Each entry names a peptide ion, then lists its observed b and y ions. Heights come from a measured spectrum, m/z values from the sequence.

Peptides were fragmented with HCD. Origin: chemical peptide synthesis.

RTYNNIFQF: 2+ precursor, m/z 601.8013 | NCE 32
166.086 (0.210) = y1
258.156 (0.020) = b2
294.145 (0.130) = y2
325.156 (0.110) = b5++
381.698 (0.050) = b6++
421.219 (0.040) = b3
441.213 (0.040) = y3
535.262 (0.140) = b4
649.305 (1.000) = b5
762.389 (0.890) = b6
909.458 (0.650) = b7
1037.516 (0.170) = b8

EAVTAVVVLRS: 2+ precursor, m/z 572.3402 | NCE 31
201.087 (0.600) = b2
262.151 (0.160) = y2
300.155 (0.200) = b3
336.724 (0.020) = y6++
375.235 (0.140) = y3
401.203 (0.070) = b4
472.240 (0.120) = b5
474.303 (0.370) = y4
571.309 (0.080) = b6
573.372 (0.940) = y5
670.377 (0.030) = b7
672.440 (0.830) = y6
743.477 (0.600) = y7
844.525 (1.000) = y8
943.594 (0.170) = y9
1014.631 (0.020) = y10

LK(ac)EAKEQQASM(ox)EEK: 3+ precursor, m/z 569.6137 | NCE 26
147.113 (0.110) = y1
276.155 (0.140) = y2
284.197 (0.740) = b2
405.198 (0.050) = y3
413.239 (0.190) = b3
499.269 (0.100) = b8++
534.788 (0.070) = b9++
552.233 (0.080) = y4
612.282 (0.110) = y10++
639.265 (0.290) = y5
647.801 (0.370) = y11++
710.303 (0.380) = y6
712.322 (1.000) = y12++
716.343 (0.050) = b12++
797.375 (0.480) = y13++
838.361 (0.080) = y7

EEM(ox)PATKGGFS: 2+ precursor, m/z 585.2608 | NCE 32
106.050 (0.060) = y1
253.118 (0.030) = y2
259.092 (0.090) = b2
382.701 (0.160) = y8++
406.128 (0.100) = b3
456.218 (0.110) = y9++
495.256 (0.150) = y5
596.304 (0.200) = y6
667.341 (0.110) = y7
764.394 (1.000) = y8
911.429 (0.050) = y9
917.403 (0.010) = b9

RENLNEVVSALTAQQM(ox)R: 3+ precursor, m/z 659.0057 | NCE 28
175.119 (0.088) = y1
314.164 (0.029) = b5++
322.154 (0.088) = y2
375.682 (0.088) = y6++
378.685 (0.323) = b6++
428.220 (0.529) = b7++
432.224 (0.118) = y7++
450.213 (0.206) = y3
477.754 (0.353) = b8++
513.278 (0.118) = b4
521.270 (0.206) = b9++
578.271 (0.412) = y4
627.321 (0.118) = b5
649.309 (0.588) = y5
663.854 (0.206) = b12++
750.356 (1.000) = y6
756.363 (1.000) = b6
827.431 (0.029) = b15++
845.433 (0.029) = y15++
855.432 (0.912) = b7
863.440 (0.412) = y7
934.477 (0.147) = y8
954.500 (0.353) = b8
1021.510 (0.353) = y9
1041.532 (0.118) = b9
1112.569 (0.412) = b10
1120.578 (0.088) = y10
1225.654 (0.118) = b11

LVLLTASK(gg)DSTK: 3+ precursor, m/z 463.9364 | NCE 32
147.113 (0.100) = y1
213.160 (0.670) = b2
248.160 (0.050) = y2
326.244 (0.140) = b3
335.193 (0.140) = y3
346.682 (0.010) = y5++
390.198 (0.080) = y6++
425.717 (0.090) = y7++
439.328 (0.010) = b4
450.219 (0.240) = y4
476.241 (0.160) = y8++
532.783 (0.090) = y9++
589.325 (0.040) = y10++
692.357 (0.160) = y5
779.389 (0.570) = y6
850.427 (0.530) = y7
951.474 (1.000) = y8
1064.558 (0.190) = y9
1177.642 (0.010) = y10

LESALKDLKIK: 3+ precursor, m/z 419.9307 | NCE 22
147.113 (0.068) = y1
243.134 (0.534) = b2
251.192 (0.260) = y4++
260.197 (0.055) = y2
308.705 (0.027) = y5++
330.166 (0.014) = b3
372.753 (0.027) = y6++
379.208 (0.014) = b7++
388.292 (0.014) = y3
401.203 (0.014) = b4
429.295 (0.055) = y7++
464.813 (0.055) = y8++
501.376 (0.027) = y4
508.329 (1.000) = y9++
572.850 (0.521) = y10++
616.403 (0.041) = y5
744.498 (0.014) = y6
757.409 (0.027) = b7

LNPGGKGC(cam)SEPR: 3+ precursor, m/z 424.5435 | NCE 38
175.119 (0.210) = y1
228.134 (0.150) = b2
272.172 (0.730) = y2
401.214 (0.060) = y3
417.200 (0.150) = y7++
445.711 (0.140) = y8++
474.222 (0.420) = y9++
488.246 (0.280) = y4
522.748 (0.260) = y10++
648.277 (0.210) = y5
705.298 (1.000) = y6
833.393 (0.080) = y7
890.415 (0.140) = y8
947.436 (0.370) = y9

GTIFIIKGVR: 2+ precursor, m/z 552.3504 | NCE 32
159.076 (0.070) = b2
175.119 (0.170) = y1
272.160 (0.170) = b3
286.698 (0.020) = y5++
331.209 (0.280) = y3
343.240 (0.080) = y6++
416.774 (0.440) = y7++
419.229 (0.190) = b4
459.304 (0.360) = y4
473.316 (0.210) = y8++
523.840 (0.020) = y9++
532.313 (0.070) = b5
572.388 (0.830) = y5
685.472 (0.840) = y6
832.540 (1.000) = y7
929.582 (0.020) = b9
945.624 (0.160) = y8

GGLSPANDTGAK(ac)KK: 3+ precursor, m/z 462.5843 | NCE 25
115.050 (0.010) = b2
147.113 (0.020) = y1
228.134 (0.090) = b3
315.166 (0.110) = b4
337.713 (0.050) = y6++
452.248 (0.030) = y8++
487.767 (0.060) = y9++
536.293 (1.000) = y10++
573.372 (0.010) = y5
579.809 (0.570) = y11++
636.351 (0.020) = y12++
674.420 (0.020) = y6
789.446 (0.010) = y7
903.489 (0.030) = y8
974.527 (0.020) = y9